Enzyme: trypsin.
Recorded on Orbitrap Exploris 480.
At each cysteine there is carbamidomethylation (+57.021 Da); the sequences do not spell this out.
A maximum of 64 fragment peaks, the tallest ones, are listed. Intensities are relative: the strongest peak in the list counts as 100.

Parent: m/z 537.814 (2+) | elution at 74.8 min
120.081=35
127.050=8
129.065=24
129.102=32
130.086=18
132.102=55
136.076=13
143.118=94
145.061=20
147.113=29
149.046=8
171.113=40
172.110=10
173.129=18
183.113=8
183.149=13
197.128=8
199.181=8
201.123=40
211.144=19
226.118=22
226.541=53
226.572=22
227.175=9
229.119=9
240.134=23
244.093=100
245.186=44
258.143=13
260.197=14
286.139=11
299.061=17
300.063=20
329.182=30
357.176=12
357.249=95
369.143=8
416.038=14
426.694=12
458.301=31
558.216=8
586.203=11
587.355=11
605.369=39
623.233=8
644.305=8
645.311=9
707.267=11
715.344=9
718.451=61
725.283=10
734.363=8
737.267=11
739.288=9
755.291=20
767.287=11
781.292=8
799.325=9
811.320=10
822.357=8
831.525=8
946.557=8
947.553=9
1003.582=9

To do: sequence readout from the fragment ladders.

The precursor ion (m/z 537.814, charge 2+) has a neutral mass of 1073.613 Da.

In the y series, reading runs from the C-terminus and begins at water plus a proton (19.018):
y1 147.113: +128.095 = K
y2 260.197: +113.084 = L/I
y3 357.249: +97.052 = P
y4 458.301: +101.052 = T
y5 605.369: +147.068 = F
y6 718.451: +113.082 = L/I
y8 946.557: +228.106 = a gap that may be D + L/I, or E + V, or M + P (this step gives no order)
y9 1003.582: +57.025 = G
From the last y ion up to MH+: 71.04 = A

Here is the b series, read from the N-terminus and starting from a proton (1.007):
b ion 129.065: +128.058 = a gap that may be Q, or A + G (this step gives no order)
b ion 244.093: +115.028 = D
b ion 357.176: +113.083 = L/I

Answer: the peptide is AGDILFTPLK, with calculated mass 1073.612 Da. Telling L from I takes more than these masses.

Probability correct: 0.99
Peak identities: 147.113 = y1, 260.197 = y2, 357.249 = y3, 458.301 = y4, 605.369 = y5, 718.451 = y6, 946.557 = y8, 1003.582 = y9, 129.065 = b2, 244.093 = b3, 357.176 = b4, 129.102 = y1-H2O, 130.086 = y1-NH3, 587.355 = y5-H2O, 329.182 = a4, 286.139 = GDI internal, 120.081 = Imm-F, 947.553 = y8 13C